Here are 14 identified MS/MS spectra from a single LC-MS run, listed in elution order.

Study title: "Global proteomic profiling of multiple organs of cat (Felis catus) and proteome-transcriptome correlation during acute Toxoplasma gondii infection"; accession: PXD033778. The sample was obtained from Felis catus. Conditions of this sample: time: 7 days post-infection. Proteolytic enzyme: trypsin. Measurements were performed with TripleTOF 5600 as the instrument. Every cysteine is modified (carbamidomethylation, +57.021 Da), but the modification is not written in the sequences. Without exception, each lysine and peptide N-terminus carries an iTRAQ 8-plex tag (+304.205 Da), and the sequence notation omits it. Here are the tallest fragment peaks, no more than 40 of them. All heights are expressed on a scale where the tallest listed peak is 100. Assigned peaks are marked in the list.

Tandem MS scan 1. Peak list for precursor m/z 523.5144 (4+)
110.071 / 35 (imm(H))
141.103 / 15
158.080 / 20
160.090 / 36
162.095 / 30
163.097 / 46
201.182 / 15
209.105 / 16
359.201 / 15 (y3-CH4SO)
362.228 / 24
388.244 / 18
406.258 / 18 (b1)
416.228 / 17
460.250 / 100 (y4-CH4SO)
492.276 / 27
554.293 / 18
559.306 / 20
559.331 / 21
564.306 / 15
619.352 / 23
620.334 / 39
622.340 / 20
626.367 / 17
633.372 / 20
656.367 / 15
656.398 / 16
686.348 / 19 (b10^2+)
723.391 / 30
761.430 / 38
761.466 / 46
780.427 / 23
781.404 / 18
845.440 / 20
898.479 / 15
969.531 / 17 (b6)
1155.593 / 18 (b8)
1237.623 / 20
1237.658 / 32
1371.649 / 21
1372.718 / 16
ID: TVQQHAGETDPVTTM[Oxidation]R (0.90)
PTMs: oxidation on M15; Elemental formula: C79[13C]7H143N26[15N]O31S; Bond coverage: 4 of 15; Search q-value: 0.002; Taxon: Felis catus

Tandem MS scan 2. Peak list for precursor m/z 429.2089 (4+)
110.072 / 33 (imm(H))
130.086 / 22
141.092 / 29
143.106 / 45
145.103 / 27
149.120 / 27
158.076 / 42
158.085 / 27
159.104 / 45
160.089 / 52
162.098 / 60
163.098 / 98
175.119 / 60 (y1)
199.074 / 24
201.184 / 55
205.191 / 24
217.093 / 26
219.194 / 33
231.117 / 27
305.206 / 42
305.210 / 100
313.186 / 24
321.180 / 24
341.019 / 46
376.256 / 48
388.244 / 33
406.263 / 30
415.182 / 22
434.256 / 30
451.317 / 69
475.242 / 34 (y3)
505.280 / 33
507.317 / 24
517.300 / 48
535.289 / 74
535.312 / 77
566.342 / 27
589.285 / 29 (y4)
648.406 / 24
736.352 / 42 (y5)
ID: AEEDTQFNYHR (0.99)
PTMs: only the fixed ones; Elemental formula: C67[13C]7H108N21[15N]O25; Bond coverage: 4 of 10; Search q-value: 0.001; Taxon: Felis catus

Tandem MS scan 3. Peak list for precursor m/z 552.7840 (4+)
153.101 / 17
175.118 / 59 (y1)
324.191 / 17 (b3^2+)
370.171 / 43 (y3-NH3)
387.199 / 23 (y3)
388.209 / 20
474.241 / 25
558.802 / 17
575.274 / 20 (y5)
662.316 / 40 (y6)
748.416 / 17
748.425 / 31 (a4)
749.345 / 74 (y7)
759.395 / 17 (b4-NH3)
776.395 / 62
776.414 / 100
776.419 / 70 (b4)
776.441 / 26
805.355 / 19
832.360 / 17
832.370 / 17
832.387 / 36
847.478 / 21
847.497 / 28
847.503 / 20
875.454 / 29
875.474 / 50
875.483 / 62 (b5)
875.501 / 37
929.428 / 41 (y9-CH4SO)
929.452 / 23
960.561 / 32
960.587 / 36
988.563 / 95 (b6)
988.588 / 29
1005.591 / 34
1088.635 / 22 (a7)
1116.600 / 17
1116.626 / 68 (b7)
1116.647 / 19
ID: RGEEVLQVPM[Oxidation]SSTSPDR (0.99)
PTMs: oxidation on M10; Elemental formula: C84[13C]7H154N27[15N]O33S; Bond coverage: 10 of 16; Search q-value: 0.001; Taxon: Felis catus

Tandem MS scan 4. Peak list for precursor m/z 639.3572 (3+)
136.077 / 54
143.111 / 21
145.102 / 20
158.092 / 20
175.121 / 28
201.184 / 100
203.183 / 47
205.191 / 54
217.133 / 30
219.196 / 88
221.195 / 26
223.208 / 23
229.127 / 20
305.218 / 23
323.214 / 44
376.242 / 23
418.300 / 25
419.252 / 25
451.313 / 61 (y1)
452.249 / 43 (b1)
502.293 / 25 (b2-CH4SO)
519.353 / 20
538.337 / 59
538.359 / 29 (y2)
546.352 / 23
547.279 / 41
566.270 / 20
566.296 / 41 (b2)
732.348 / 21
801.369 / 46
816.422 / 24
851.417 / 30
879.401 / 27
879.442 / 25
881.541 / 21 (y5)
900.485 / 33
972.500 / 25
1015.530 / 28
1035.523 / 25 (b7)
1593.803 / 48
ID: M[Oxidation]NPSEVGPFVSK (0.90)
PTMs: oxidation on M1; Elemental formula: C71[13C]14H138N20[15N]2O25S; Bond coverage: 5 of 11; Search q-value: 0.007; Taxon: Felis catus

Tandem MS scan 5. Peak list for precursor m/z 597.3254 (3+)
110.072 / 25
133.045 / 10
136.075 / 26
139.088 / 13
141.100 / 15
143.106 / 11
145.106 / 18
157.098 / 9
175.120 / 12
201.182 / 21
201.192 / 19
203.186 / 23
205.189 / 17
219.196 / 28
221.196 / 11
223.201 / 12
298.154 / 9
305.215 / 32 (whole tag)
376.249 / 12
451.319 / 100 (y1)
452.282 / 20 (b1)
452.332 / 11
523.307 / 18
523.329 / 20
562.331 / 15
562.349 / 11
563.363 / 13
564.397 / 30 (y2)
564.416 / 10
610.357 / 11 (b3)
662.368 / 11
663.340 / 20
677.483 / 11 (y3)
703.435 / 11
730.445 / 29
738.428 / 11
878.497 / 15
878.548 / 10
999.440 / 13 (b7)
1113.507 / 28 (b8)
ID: FASGGCDNLIK (0.99)
PTMs: only the fixed ones; Elemental formula: C64[13C]14H128N20[15N]2O23S; Bond coverage: 6 of 10; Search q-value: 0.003; Taxon: Felis catus

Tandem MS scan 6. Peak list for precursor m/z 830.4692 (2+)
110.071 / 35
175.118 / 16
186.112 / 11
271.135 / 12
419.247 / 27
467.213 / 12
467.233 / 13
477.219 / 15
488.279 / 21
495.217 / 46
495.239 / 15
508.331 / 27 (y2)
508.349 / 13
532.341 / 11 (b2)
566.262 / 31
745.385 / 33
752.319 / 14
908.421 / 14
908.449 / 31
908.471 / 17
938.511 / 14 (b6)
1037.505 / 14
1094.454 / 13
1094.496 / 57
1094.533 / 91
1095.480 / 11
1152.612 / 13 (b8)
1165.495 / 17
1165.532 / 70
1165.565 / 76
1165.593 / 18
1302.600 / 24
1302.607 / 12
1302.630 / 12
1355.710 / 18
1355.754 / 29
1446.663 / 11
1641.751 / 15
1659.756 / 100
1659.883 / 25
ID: NLSTFAVDGK (0.90)
PTMs: only the fixed ones; Elemental formula: C60[13C]14H122N18[15N]2O22; Bond coverage: 3 of 9; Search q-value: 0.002

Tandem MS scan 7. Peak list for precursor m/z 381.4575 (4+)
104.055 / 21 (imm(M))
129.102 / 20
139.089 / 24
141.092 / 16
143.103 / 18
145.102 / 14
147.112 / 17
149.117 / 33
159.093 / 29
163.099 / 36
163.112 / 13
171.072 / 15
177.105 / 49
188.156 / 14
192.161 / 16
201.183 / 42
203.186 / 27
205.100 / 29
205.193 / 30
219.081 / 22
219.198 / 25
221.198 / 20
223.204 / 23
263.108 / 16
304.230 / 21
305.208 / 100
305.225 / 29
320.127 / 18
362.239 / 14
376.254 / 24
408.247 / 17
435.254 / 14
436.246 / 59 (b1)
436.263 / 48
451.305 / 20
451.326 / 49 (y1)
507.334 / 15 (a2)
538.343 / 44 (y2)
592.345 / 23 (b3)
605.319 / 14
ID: MVGFDMSK (0.98)
PTMs: only the fixed ones; Elemental formula: C53[13C]14H111N15[15N]2O18S2; Bond coverage: 4 of 7; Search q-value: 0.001; Taxon: Felis catus

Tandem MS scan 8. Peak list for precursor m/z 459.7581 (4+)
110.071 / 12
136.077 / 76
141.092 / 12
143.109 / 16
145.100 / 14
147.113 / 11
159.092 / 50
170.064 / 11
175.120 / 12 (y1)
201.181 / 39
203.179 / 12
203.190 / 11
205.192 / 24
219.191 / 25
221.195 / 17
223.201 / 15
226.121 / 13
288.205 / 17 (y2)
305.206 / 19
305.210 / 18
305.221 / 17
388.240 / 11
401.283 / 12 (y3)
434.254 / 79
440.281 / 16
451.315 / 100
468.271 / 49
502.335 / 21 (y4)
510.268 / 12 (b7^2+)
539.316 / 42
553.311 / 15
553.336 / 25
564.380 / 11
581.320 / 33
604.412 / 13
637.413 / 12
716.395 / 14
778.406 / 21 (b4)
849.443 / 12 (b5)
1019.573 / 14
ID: SDRDALGISDTLIR (0.90)
PTMs: only the fixed ones; Elemental formula: C70[13C]7H134N23[15N]O27; Bond coverage: 7 of 13; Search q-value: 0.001; Taxon: Felis catus

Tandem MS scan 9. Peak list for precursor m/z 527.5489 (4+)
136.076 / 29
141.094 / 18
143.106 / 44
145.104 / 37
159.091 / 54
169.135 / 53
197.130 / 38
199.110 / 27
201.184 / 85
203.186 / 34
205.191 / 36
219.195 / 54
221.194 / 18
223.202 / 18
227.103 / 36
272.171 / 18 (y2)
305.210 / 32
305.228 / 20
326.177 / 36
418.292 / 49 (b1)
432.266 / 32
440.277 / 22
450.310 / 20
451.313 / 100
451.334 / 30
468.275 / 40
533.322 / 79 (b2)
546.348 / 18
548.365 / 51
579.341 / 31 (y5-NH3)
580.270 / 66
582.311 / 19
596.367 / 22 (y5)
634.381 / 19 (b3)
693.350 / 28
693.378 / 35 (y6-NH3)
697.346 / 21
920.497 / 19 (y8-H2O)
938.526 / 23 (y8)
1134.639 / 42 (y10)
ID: LDTPELPVEVNPARPR (0.90)
PTMs: only the fixed ones; Elemental formula: C86[13C]7H155N26[15N]O28; Bond coverage: 7 of 15; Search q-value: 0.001; Taxon: Felis catus

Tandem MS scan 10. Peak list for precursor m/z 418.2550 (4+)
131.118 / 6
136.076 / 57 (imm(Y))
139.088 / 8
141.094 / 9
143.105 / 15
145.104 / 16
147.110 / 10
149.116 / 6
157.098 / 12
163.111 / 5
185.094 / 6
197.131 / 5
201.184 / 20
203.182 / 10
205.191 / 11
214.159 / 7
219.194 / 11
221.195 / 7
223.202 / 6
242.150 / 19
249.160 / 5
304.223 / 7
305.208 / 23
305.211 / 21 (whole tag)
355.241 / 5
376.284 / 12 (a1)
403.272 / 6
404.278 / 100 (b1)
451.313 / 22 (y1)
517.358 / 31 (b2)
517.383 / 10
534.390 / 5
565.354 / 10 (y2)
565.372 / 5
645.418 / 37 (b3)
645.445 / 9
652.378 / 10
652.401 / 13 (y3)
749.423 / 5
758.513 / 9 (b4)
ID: VLQLYPSNK (0.99)
PTMs: only the fixed ones; Elemental formula: C63[13C]14H128N18[15N]2O20; Bond coverage: 7 of 8; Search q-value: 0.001; Taxon: Felis catus

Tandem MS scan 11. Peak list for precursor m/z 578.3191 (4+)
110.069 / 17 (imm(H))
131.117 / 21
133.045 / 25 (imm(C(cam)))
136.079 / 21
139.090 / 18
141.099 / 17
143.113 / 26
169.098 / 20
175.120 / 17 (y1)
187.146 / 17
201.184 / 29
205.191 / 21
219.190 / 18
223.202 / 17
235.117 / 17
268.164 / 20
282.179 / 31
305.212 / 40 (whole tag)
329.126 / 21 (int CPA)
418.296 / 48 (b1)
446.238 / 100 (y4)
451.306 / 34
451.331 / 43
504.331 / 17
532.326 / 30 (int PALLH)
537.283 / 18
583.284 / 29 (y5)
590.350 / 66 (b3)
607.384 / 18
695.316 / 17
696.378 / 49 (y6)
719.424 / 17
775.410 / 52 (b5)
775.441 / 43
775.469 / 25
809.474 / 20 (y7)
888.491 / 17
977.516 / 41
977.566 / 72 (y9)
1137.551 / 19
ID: LGDQGIATLCPALLHPSSR (0.99)
PTMs: only the fixed ones; Elemental formula: C93[13C]7H168N29[15N]O30S; Bond coverage: 9 of 18; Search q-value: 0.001; Taxon: Felis catus

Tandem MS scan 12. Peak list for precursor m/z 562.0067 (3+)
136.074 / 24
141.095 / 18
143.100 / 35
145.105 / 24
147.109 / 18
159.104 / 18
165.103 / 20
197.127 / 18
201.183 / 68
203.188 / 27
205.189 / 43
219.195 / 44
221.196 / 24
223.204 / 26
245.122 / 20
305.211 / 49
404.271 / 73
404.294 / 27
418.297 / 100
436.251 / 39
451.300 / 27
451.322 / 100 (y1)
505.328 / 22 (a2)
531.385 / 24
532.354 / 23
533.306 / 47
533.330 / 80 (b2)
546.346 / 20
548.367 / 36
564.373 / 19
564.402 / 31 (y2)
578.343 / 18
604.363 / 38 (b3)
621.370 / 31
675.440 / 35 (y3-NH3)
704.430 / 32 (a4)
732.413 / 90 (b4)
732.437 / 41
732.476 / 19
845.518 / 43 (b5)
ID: VEAQLFQLK (0.99)
PTMs: only the fixed ones; Elemental formula: C64[13C]14H130N18[15N]2O20; Bond coverage: 6 of 8; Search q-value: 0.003; Taxon: Felis catus

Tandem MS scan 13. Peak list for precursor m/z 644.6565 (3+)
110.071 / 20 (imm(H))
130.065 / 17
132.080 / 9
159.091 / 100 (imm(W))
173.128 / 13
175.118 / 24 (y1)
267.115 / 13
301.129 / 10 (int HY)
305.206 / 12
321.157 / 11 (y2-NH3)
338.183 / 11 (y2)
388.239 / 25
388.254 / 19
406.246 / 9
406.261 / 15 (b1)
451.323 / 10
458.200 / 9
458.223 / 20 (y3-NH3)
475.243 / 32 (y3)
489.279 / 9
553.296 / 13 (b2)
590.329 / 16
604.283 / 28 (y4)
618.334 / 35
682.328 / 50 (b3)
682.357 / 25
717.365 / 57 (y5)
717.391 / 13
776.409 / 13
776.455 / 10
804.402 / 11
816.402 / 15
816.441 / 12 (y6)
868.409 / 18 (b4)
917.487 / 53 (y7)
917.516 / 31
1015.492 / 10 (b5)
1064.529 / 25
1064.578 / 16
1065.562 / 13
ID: TM[Oxidation]EWFTVLEHYR (0.99)
PTMs: oxidation on M2; Elemental formula: C82[13C]7H130N21[15N]O24S; Bond coverage: 11 of 11; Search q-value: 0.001; Taxon: Felis catus

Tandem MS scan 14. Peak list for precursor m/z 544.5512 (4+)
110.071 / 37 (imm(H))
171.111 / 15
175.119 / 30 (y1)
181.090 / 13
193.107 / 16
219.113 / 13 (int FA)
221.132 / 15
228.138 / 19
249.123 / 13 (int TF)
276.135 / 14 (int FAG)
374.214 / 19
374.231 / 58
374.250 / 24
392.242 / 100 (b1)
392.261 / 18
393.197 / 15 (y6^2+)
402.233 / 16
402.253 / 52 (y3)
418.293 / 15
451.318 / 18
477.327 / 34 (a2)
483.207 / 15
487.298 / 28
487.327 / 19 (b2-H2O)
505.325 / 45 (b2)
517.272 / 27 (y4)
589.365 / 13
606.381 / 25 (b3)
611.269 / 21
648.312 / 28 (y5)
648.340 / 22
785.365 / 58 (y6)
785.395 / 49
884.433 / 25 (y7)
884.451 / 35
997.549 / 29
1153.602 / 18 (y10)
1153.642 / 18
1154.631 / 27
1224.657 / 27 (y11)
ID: SLTPTFAGVLVHMDNLR (0.99)
PTMs: only the fixed ones; Elemental formula: C90[13C]7H159N26[15N]O27S; Bond coverage: 11 of 16; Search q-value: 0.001; Taxon: Felis catus